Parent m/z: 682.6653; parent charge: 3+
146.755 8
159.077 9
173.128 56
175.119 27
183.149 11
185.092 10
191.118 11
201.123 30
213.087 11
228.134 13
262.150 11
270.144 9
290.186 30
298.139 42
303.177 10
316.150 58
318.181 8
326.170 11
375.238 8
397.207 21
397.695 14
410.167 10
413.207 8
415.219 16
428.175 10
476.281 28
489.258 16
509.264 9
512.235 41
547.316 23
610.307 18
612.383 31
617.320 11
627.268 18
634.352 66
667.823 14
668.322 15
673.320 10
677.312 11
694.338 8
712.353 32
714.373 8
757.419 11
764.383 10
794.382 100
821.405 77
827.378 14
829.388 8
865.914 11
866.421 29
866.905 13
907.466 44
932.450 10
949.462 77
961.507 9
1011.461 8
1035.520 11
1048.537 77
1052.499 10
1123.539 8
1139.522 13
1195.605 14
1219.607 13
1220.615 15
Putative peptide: SIDPLE(cam)DPSQLC(cam)SATLSR - 0.75; or none of these - 0.25
Peak annotations: 159.077 is internal SA | 173.128 is a2 | 175.119 is y1 | 185.092 is internal PS | 201.123 is b2 | 213.087 is internal DP | 262.150 is y2 | 298.139 is b3-18 | 316.150 is b3 | 326.170 is internal IDP | 375.238 is y3 | 397.207 is internal PLE(cam) | 397.695 is y7(2+) | 413.207 is b4 | 428.175 is internal DPSQ | 476.281 is y4 | 509.264 is y9-18(2+) | 512.235 is internal DPLE(cam) | 547.316 is y5 | 610.307 is y11(2+) | 617.320 is y6-17 | 634.352 is y6 | 667.823 is y12(2+) | 668.322 is y12(2+) M+1 | 694.338 is b6-18 | 712.353 is b6 | 794.382 is y7 | 827.378 is b7 | 865.914 is y15(2+) | 907.466 is y8 | 1011.461 is b9 | 1035.520 is y9 | 1139.522 is b10 | 1219.607 is y11 | 1220.615 is y11 M+1

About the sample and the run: Taxon: Arabidopsis thaliana. Purified TPLATE complex crosslinked with DSSO in solution, reduced, alkylated, Trypsin/LysC digested; nanoLC on 50 cm μPAC C18 column, Orbitrap Fusion Lumos data-dependent acquisition with stepped HCD. Proteins were digested with trypsin.